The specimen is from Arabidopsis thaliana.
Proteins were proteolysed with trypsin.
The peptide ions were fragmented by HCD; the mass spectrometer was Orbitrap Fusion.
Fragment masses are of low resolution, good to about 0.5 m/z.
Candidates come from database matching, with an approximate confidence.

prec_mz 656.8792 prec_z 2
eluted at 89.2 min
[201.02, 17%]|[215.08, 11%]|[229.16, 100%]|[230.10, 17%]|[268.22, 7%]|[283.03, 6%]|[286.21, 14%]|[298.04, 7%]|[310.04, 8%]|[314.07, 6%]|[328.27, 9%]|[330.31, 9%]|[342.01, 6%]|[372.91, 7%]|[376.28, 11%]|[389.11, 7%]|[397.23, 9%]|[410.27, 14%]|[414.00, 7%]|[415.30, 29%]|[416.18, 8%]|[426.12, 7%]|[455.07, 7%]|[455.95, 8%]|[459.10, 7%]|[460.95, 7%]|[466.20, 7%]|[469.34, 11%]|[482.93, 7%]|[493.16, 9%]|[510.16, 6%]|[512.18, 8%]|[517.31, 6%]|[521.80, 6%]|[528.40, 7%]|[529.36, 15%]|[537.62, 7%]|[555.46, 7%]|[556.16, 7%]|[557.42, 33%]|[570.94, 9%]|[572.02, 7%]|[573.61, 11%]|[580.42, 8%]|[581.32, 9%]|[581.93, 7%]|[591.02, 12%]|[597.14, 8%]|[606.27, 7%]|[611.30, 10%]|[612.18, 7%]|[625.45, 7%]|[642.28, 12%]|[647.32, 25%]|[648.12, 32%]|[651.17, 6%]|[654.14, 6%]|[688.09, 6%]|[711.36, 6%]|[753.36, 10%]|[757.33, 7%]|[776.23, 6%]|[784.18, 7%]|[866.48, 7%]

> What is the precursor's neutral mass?
A neutral mass of 1311.744 Da follows from (m/z − 1.00728) × 2.

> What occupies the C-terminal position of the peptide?
Leucine or isoleucine, i.e. L/I.

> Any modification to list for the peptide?
No, none.

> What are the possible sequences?
TIAEIPIGAAFPL, 99%

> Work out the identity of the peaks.
229.16 = y2, 648.12 = prec-H2O²⁺, 415.30 = b4, 286.21 = b3, 215.08 = b2, 376.28 = y3, 397.23 = b4-H2O, 416.18 = b4 iso1, 625.45 = b6, 268.22 = b3-H2O, 866.48 = b9, 528.40 = b5

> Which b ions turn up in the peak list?
b2, b3, b4, b5, b6 and b9.

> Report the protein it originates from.
ABC transporter G family member 7 (ABCG7, Q9ZU35), residues 492 to 504 (shared; other genes: 4).